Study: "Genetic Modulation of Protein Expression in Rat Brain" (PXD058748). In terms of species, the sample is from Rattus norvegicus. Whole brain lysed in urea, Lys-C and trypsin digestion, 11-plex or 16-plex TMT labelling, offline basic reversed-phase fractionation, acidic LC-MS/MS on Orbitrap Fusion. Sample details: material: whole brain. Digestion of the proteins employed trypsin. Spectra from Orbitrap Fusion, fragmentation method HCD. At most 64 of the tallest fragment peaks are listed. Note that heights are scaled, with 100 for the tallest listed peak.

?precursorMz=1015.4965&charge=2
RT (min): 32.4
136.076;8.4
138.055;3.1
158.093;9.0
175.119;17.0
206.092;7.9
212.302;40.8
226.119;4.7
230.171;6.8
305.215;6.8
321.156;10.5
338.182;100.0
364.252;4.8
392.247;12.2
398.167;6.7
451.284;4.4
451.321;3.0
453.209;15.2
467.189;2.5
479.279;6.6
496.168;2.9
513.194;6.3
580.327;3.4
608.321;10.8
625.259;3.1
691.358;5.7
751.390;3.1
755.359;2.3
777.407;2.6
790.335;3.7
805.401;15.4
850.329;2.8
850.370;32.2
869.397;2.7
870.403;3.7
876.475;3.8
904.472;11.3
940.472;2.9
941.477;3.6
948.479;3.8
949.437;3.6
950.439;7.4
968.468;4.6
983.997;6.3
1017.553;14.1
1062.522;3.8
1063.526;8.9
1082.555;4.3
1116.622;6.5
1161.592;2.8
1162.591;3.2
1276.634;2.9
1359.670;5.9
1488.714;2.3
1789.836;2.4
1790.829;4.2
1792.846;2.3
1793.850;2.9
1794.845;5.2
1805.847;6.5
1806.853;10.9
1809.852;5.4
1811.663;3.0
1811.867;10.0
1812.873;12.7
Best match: (+304.21)-SSEM(+15.99)NVLVPQGDDYR - 99%
Mods: a TMTpro tag on the N-terminus and oxidation on M4
Chemical formula: C79[13C]7H137N21[15N]2O31S
Error: +1.8 ppm
Bonds covered: 12 of 14
Source protein: Adenylyl cyclase-associated protein 2 (Cap2, P52481)
Protein positions: 437-451
Measured neutral mass: 2028.978 Da
Annotated peaks:
136.076;8.4 <imm. Y>
138.055;3.1 <unknown>
158.093;9.0 <y1-NH3>
175.119;17.0 <y1>
206.092;7.9 <unknown>
212.302;40.8 <unknown>
226.119;4.7 <internal-PQ>
230.171;6.8 <unknown>
305.215;6.8 <tag ion>
321.156;10.5 <y2-NH3>
338.182;100.0 <y2>
364.252;4.8 <a1>
392.247;12.2 <b1>
398.167;6.7 <internal-PQGD>
451.284;4.4 <a2>
451.321;3.0 <unknown>
453.209;15.2 <y3>
467.189;2.5 <unknown>
479.279;6.6 <b2>
496.168;2.9 <unknown>
513.194;6.3 <internal-PQGDD>
580.327;3.4 <a3>
608.321;10.8 <b3>
625.259;3.1 <y5>
691.358;5.7 <b4-CH4SO>
751.390;3.1 <unknown>
755.359;2.3 <b4>
777.407;2.6 <unknown>
790.335;3.7 <unknown>
805.401;15.4 <b5-CH4SO>
850.329;2.8 <unknown>
850.370;32.2 <y7>
869.397;2.7 <b5>
870.403;3.7 <unknown>
876.475;3.8 <unknown>
904.472;11.3 <b6-CH4SO>
940.472;2.9 <a6>
941.477;3.6 <unknown>
948.479;3.8 <unknown>
949.437;3.6 <y8>
950.439;7.4 <unknown>
968.468;4.6 <b6>
983.997;6.3 <unknown>
1017.553;14.1 <b7-CH4SO>
1062.522;3.8 <y9>
1063.526;8.9 <unknown>
1082.555;4.3 <unknown>
1116.622;6.5 <b8-CH4SO>
1161.592;2.8 <y10>
1162.591;3.2 <y10 isotope>
1276.634;2.9 <unknown>
1359.670;5.9 <unknown>
1488.714;2.3 <unknown>
1789.836;2.4 <unknown>
1790.829;4.2 <unknown>
1792.846;2.3 <unknown>
1793.850;2.9 <unknown>
1794.845;5.2 <unknown>
1805.847;6.5 <unknown>
1806.853;10.9 <unknown>
1809.852;5.4 <unknown>
1811.663;3.0 <unknown>
1811.867;10.0 <unknown>
1812.873;12.7 <unknown>